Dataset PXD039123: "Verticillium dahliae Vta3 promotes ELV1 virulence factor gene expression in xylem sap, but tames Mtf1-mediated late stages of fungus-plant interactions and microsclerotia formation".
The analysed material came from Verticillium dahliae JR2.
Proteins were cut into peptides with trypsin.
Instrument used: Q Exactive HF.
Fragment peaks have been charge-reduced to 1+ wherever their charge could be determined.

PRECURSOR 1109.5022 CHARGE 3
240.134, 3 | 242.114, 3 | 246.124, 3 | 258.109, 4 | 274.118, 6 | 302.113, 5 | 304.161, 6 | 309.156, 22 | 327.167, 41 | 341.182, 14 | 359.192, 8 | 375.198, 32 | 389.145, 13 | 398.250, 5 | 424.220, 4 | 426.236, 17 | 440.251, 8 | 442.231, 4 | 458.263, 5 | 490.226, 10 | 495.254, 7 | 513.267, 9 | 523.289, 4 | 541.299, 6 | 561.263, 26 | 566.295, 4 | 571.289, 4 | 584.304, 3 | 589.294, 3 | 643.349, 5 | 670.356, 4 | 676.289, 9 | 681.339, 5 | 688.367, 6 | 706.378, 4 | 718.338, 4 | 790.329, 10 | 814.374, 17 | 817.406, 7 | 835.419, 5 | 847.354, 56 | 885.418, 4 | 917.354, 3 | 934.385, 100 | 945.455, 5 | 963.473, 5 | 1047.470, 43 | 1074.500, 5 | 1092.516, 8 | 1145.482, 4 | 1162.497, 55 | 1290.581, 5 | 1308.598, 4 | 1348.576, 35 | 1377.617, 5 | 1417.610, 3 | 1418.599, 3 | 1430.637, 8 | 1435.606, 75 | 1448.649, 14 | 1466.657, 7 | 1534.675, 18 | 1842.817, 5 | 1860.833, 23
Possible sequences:
1. VTGTVTFEQESESAPTQVSWDISGNDADAER (99%)
Modified residues: none
Elemental formula: C139H212N38O57
Theoretical neutral mass: 3325.4859 Da
Intensity explained: 88%
Bonds covered: 21 of 30
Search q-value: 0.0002
Protein: Superoxide dismutase [Cu-Zn] (BJF96_g5257, A0A2J8E0L2)
Location: 14-44
Species: Verticillium dahliae
Precursor neutral mass: 3325.485 Da
Order not shown by the fragments: V1-T4, T6-F7, S11-E12, S13-A14, P15-Q17, E30-R31
Annotated peaks: 240.134 is b3-18 | 246.124 is internal SW-28 | 258.109 is internal EQ | 274.118 is internal SW | 302.113 is internal WD | 304.161 is y2 | 309.156 is internal PTQ-18 | 327.167 is internal PTQ | 341.182 is b4-18 | 359.192 is b4 | 375.198 is y3 | 389.145 is internal SWD | 426.236 is internal PTQV | 440.251 is b5-18 | 458.263 is b5 | 490.226 is y4 | 513.267 is internal PTQVS | 541.299 is b6-18 | 561.263 is y5 | 676.289 is y6 | 688.367 is b7-18 | 706.378 is b7 | 790.329 is y7 | 817.406 is b8-18 | 835.419 is b8 | 847.354 is y8 | 917.354 is y9-17 | 934.385 is y9 | 963.473 is b9 | 1047.470 is y10 | 1074.500 is b10-18 | 1092.516 is b10 | 1162.497 is y11 | 1290.581 is b12-18 | 1308.598 is b12 | 1348.576 is y12 | 1377.617 is b13-18 | 1435.606 is y13 | 1448.649 is b14-18 | 1466.657 is b14 | 1534.675 is y14 | 1842.817 is y17-18 | 1860.833 is y17